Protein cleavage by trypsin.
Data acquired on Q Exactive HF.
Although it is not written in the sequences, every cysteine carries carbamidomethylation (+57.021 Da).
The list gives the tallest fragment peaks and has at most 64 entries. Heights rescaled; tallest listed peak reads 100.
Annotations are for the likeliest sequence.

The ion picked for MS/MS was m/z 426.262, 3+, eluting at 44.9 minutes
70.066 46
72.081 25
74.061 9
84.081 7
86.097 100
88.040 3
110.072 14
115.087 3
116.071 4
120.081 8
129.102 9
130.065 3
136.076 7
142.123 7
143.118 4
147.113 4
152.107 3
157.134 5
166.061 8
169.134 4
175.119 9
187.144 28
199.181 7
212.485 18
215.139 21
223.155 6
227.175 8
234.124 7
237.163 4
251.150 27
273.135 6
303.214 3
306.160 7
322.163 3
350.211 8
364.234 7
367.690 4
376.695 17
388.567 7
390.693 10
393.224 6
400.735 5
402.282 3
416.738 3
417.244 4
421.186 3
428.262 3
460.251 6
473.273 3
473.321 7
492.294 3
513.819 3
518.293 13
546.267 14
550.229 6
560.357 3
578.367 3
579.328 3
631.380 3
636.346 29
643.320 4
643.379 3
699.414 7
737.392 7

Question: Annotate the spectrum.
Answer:
175.12 → y1 +R
303.21 → y2 +K
402.28 → y3 +V
473.32 → y4 +A
237.16 → y4^2+
699.41 → y6 +PE
350.21 → y6^2+
400.74 → y7^2+ +T
513.82 → y9^2+ +LI
388.57 → y10^3+ +H
251.15 → b2 +LH
364.23 → b3 +L
578.37 → b5 +IT
560.36 → b5-H2O
223.16 → a2
187.14 → int. IT-CO
199.18 → int. LI-CO
215.14 → int. IT
227.18 → int. LI
70.07 → P immonium
72.08 → V immonium
74.06 → T immonium
84.08 → K-NH3 immonium
86.10 → L/I immonium
110.07 → H immonium

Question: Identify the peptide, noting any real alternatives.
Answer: LHLITPEAVKR
Conf.: very strong, 99%